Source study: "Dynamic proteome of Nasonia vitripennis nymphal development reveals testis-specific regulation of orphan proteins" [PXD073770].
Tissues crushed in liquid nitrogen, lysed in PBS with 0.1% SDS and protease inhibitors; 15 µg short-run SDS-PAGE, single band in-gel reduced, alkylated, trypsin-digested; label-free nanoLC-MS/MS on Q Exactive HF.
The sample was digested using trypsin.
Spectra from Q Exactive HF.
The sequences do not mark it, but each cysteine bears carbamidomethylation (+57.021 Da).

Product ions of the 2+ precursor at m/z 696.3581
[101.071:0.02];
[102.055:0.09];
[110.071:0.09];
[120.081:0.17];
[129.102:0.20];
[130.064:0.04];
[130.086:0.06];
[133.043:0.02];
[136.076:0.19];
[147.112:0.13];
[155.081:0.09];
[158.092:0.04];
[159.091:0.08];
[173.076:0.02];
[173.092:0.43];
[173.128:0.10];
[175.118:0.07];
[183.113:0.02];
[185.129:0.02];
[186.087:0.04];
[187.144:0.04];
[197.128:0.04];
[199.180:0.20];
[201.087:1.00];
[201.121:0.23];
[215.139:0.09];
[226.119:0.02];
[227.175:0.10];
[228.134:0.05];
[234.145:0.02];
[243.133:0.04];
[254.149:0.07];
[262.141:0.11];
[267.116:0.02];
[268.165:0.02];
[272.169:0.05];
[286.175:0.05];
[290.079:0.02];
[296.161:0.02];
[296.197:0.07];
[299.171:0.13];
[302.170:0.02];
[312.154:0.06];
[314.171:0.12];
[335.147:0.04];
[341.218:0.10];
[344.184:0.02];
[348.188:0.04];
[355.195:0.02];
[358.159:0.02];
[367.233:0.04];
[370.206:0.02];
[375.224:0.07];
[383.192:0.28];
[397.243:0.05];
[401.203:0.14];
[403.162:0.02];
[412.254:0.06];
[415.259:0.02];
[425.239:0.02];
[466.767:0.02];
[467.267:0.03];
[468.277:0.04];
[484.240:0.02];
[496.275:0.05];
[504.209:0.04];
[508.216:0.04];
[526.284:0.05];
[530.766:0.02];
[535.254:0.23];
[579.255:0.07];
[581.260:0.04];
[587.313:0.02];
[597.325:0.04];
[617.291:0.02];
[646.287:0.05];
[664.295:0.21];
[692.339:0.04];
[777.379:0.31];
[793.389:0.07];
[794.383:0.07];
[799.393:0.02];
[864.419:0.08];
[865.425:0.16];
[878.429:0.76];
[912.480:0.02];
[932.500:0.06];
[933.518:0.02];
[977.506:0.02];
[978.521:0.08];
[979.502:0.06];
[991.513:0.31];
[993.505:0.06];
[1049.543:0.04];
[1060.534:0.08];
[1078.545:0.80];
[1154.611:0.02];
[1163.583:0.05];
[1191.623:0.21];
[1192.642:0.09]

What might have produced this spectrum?
AEISLTLECIDK, probability 0.99

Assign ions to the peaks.
| m/z | ion |
|---|---|
| 102.055 | imm E |
| 129.102 | y1-18 |
| 130.086 | y1-17 |
| 133.043 | imm C(cam) |
| 147.112 | y1 |
| 173.092 | a2 |
| 187.144 | int LT-28 |
| 197.128 | int LT-18 |
| 201.087 | b2 |
| 215.139 | int LT |
| 243.133 | int EI |
| 262.141 | y2 |
| 286.175 | a3 |
| 290.079 | int EC |
| 296.161 | b3-18 |
| 302.170 | int SLT |
| 314.171 | b3 |
| 344.184 | int TLE |
| 375.224 | y3 |
| 383.192 | b4-18 |
| 401.203 | b4 |
| 403.162 | int LEC |
| 496.275 | b5-18 |
| 504.209 | int TLEC |
| 530.766 | y9-18^2+ |
| 535.254 | y4 |
| 587.313 | y10-18^2+ |
| 597.325 | b6-18 |
| 646.287 | y5-18 |
| 664.295 | y5 |
| 777.379 | y6 |
| 878.429 | y7 |
| 991.513 | y8 |
| 1060.534 | y9-18 |
| 1078.545 | y9 |
| 1191.623 | y10 |
Likely interfering peptide: LLNALATLACNSK [z=2] - b2 227.175, y2 234.145, b3 341.218, y3 348.188, b4 412.254, y4 508.216, y5 579.255, y6 692.339, y7 793.389, y8 864.419, y9 977.506